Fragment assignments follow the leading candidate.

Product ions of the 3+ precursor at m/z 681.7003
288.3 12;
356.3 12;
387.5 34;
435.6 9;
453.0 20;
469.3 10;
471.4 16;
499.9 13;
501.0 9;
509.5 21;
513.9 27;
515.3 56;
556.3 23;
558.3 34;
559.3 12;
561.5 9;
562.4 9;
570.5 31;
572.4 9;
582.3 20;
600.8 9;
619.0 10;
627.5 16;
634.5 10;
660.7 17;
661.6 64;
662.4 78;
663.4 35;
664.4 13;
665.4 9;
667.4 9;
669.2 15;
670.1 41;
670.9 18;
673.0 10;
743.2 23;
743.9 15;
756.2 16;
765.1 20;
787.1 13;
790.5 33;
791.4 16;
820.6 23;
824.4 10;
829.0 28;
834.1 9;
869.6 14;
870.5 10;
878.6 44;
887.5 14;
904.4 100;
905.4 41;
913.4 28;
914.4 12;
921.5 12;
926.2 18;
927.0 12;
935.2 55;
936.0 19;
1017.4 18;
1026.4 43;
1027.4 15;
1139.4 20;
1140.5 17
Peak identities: 288.3 (y2), 515.3 (y4), 662.4 (y5), 790.5 (y6), 904.4 (y7), 1017.4 (y8), 509.5 (y8++), 743.9 (y12++), 787.1 (y13++), 471.4 (b5), 558.3 (b6), 913.4 (b9), 1026.4 (b10), 513.9 (b10++), 570.5 (b11++), 627.5 (b12++), 765.1 (b14++), 829.0 (b15++), 878.6 (b16++), 935.2 (b17++), 887.5 (y7-NH3), 869.6 (b16-H2O++), 559.3 (b6 M+1), 663.4 (y5 M+1), 791.4 (y6 M+1), 905.4 (y7 M+1), 914.4 (b9 M+1), 1027.4 (b10 M+1)
Candidates, best first:
- GKGDLSPEEIINQFQVLR - 0.99
Formula: C90H147N25O29; Mass error: -0.3 ppm; Bond coverage: 11 of 17; Protein: Prefoldin subunit 2 (BEMITA_LOCUS7248, A0A9P0A7Q5); Location: 10-27; Observed mass: 2042.079 Da; Residues the ladder does not order: G1-L5, P7-E9

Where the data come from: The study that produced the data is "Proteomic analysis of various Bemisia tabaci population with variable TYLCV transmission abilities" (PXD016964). Taxon: Bemisia tabaci. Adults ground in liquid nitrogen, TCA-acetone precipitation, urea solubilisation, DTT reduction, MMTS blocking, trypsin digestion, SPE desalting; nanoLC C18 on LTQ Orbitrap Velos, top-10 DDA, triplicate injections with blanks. Cleavage enzyme: trypsin. Spectrometer: LTQ Orbitrap Velos. MS2 resolution: low (0.5 m/z tolerance).